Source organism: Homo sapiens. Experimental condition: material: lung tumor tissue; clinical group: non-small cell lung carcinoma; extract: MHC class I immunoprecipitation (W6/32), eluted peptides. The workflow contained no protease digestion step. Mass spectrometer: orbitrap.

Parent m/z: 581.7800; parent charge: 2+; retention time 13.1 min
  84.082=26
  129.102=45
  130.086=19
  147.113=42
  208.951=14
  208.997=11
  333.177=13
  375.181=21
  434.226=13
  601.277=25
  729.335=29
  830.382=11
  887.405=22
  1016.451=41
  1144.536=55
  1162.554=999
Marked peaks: precursor 1162.554 | y1-H2O 129.102 | y1 147.113 | b9 1016.451 | b6 729.335 | imm K-NH3 84.082 | b5 601.277 | b8 887.405 | b3 375.181 | y1-NH3 130.086 | y3 333.177 | y4 434.226 | b7 830.382
Likeliest peptide: RSMPEQTGEK (0.99)
PTMs: none
Formula: C46H79N15O18S
Calculated mass: 1161.5448 Da
Error: +0.5 ppm
Matched intensity: 94%
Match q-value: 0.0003
From protein: Large ribosomal subunit protein eL30 (RPL30, P62888)
Location: 106-115
Measured neutral mass: 1161.545 Da